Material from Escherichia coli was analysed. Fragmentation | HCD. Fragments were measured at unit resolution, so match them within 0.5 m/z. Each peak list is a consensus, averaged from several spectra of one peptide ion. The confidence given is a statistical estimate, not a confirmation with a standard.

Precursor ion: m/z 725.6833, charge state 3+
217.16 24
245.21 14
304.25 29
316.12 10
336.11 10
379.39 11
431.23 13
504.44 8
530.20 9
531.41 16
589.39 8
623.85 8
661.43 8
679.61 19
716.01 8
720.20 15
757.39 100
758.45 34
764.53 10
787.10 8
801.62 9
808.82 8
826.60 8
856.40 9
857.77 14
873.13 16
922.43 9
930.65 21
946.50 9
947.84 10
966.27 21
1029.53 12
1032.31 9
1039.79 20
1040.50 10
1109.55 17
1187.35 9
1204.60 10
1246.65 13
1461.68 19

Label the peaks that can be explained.
304.25 y(2) +ER | 589.39 y(5) +VAD | 946.50 y(8) +DEL | 1109.55 y(9) +Y | 1246.65 y(10) +H | 623.85 y(10)++ | 1461.68 y(12) +SQ | 873.13 y(15)++ +VAI | 930.65 y(16)++ +D | 966.27 y(17)++ +A | 1039.79 y(18)++ +F | 245.21 b(2) +PF | 316.12 b(3) +A | 431.23 b(4) +D | 530.20 b(5) +V | 217.16 a(2)

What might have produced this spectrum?
PFADVAISQHYDELVADER
Match probability: 99%

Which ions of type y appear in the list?
y2, y5, y8, y9, y10, y12, y15, y16, y17 and y18.